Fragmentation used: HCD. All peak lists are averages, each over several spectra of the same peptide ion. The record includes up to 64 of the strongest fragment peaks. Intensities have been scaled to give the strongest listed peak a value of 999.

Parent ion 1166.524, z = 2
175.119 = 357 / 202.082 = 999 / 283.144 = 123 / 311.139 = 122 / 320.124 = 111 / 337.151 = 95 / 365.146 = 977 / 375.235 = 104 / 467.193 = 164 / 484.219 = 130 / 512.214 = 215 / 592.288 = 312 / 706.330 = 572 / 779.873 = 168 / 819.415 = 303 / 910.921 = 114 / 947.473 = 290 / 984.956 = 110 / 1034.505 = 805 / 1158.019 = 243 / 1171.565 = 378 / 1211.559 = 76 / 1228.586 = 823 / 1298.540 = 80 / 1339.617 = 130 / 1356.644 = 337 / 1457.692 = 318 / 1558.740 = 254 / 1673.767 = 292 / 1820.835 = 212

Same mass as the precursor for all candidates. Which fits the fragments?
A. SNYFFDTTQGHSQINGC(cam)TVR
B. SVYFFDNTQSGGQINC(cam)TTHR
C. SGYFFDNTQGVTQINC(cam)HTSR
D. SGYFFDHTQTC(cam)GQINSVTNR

Pick A, SNYFFDTTQGHSQINGC(cam)TVR.

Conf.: almost certain
Fragment annotation:
202.082 b2
365.146 b3
1228.586 y11
1034.505 y9
706.330 y6
1171.565 y10
175.119 y1
1356.644 y12
1457.692 y13
592.288 y5
819.415 y7
1673.767 y15
947.473 y8
1558.740 y14
1158.019 prec-NH3++
512.214 b4
1820.835 y16
779.873 y14++
484.219 a4
1339.617 y12-NH3
283.144 int(YF-CO)
311.139 int(YF)
910.921 y16++
375.235 y3
337.151 a3
1298.540 b11
1211.559 y11-NH3